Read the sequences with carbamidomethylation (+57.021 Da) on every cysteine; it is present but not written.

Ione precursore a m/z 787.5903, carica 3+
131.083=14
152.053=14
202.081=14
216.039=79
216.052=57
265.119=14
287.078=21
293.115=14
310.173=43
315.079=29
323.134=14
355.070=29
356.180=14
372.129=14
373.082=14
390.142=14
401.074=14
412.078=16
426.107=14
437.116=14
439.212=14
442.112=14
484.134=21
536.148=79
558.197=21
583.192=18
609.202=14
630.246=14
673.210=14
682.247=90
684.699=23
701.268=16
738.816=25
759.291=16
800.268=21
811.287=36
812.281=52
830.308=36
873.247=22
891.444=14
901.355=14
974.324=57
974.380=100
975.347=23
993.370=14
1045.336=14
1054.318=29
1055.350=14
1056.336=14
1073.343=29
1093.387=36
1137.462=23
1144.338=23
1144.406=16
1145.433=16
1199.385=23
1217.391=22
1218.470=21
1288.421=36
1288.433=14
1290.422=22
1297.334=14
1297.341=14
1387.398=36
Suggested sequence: ASNKY(+79.97)GEY(+79.97)AYY(+79.97)EYEY(+79.97)K, 50% / ASNKY(+79.97)GEY(+79.97)AYY(+79.97)EY(+79.97)EYK, 30% / AS(+79.97)NKYGEY(+79.97)AYY(+79.97)EYEY(+79.97)K, 5%
Same sequence; the site is what is uncertain.
Observed mass: 2359.749 Da
Fragment assignments under the best match: 390.142 y2; 682.247 y4; 811.287 y5; 1054.318 y6; 1217.391 y7; 609.202 y7++; 1288.421 y8; 701.268 b6; 830.308 b7; 1073.343 b8; 372.129 y2-H2O; 1199.385 y7-H2O; 1290.422 b10-NH3; 131.083 a2; 1045.336 a8; 558.197 internal KY(+79.97)GE

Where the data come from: The sample was taken from Klebsiella pneumoniae. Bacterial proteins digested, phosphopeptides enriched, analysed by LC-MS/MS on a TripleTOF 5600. Conditions of this sample: extract: phosphopeptide enrichment. Digest: trypsin. Which instrument? TripleTOF 5600.